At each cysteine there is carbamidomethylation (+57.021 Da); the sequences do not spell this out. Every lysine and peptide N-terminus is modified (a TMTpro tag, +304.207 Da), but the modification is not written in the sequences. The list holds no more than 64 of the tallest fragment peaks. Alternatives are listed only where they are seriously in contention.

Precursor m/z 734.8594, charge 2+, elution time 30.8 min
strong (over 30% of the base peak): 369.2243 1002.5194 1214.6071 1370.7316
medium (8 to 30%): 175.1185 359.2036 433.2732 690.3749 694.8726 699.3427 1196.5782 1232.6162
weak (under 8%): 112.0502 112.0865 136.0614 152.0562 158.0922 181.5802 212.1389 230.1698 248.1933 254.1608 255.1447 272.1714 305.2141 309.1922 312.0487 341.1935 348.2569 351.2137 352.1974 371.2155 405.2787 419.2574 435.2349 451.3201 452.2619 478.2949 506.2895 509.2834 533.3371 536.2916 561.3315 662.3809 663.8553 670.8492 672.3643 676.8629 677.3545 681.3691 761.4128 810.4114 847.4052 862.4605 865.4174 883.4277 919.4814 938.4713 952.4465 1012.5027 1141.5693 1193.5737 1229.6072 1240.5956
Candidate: QQEATGT(+79.97)PPR
Probability correct: 99%
Competing matches: n/a
Molecular formula: C52[13C]7H99N16[15N]2O23P; Monoisotopic mass: 1467.7044 Da; Precursor error: -0.1 ppm; Share of listed intensity explained: 38%; Protein match: Serine/threonine-protein kinase haspin (Haspin, Q9Z0R0); Position in protein: 305-314; Taxon: Mus musculus; Measured neutral mass: 1467.704 Da; Stretches of unproven order: none
Annotation: 369.2243 is y(3); 1002.5194 is b(7)-H3PO4; 175.1185 is y(1); 690.3749 is b(3); 433.2732 is b(1); 272.1714 is y(2); 352.1974 is y(3)-NH3; 672.3643 is b(3)-H2O; 761.4128 is b(4); 351.2137 is y(3)-H2O; 561.3315 is b(2); 305.2141 is tag ion; 862.4605 is b(5); 255.1447 is y(2)-NH3; 681.3691 is y(7)-H3PO4; 919.4814 is b(6); 938.4713 is y(9)-H3PO4; 810.4114 is y(8)-H3PO4; 405.2787 is a(1); 662.3809 is a(3); 452.2619 is y(4)-H3PO4; 509.2834 is y(5)-H3PO4; 254.1608 is y(2)-H2O; 533.3371 is a(2); 158.0922 is y(1)-NH3; 112.0865 is imm R-NH3

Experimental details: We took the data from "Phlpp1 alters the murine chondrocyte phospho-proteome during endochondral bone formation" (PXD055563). The sample derives from Mus musculus. Experimental condition: material: chondrocytes; extract: phosphopeptide enriched (Fe-NTA); fraction: 05. The proteins had been digested by trypsin. Tandem mass spectra were obtained on Orbitrap Fusion Lumos.